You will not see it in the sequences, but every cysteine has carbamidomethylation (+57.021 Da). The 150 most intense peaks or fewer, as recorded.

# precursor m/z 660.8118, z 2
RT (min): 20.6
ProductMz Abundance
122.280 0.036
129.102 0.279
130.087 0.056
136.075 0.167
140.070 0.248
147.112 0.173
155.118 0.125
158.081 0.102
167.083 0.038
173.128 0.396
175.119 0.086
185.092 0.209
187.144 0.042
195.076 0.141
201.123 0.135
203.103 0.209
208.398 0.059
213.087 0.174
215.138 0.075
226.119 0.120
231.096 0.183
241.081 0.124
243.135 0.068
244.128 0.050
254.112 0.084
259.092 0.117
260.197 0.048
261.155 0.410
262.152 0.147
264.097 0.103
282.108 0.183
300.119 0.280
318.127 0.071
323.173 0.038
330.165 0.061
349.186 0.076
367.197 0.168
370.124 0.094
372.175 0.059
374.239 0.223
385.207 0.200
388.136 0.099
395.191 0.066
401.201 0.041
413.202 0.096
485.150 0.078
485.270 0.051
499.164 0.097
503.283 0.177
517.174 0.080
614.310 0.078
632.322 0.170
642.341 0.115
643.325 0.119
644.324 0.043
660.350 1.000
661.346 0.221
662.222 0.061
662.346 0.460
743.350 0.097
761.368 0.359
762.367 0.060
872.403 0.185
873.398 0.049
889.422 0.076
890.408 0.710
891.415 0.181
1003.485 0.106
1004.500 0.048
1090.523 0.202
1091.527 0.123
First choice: ETSIEQ(+0.98)EELNK [0.99]
Modified residues: deamidation on Q6
Chemical formula: C54H89N13O25
Calculated mass: 1319.6093 Da
Error: -0.2 ppm
Intensity explained: 55%
Bond coverage: 9 of 10
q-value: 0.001
Order not fixed by the main ion series: E1-T2
Marked peaks: y1-H2O 129.102, y1-NH3 130.087, y1 147.112, SI-CO internal 173.128, SI internal 201.123, a2 203.103, b2-H2O 213.087, IE-CO internal 215.138, b2 231.096, EQ(+0.98)-H2O internal 241.081, IE internal 243.135, y2-NH3 244.128, EQ(+0.98) internal 259.092, y2 261.155, b3-H2O 300.119, b3 318.127, SIE internal 330.165, EQ(+0.98)E-H2O internal 370.124, y6-H2O(2+) 372.175, y3 374.239, EQ(+0.98)E internal 388.136, b4-H2O 413.202, y4-H2O 485.270, y4 503.283, EQ(+0.98)EE internal 517.174, y5-H2O 614.310, y5 632.322, y6-H2O 743.350, y6 761.368, y6 iso1 762.367, y7-H2O 872.403, y7 890.408, y7 iso1 891.415, y8 1003.485, y9 1090.523, y9 iso1 1091.527

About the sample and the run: The protease here was trypsin. The instrument was Q Exactive, and the fragmentation method was HCD.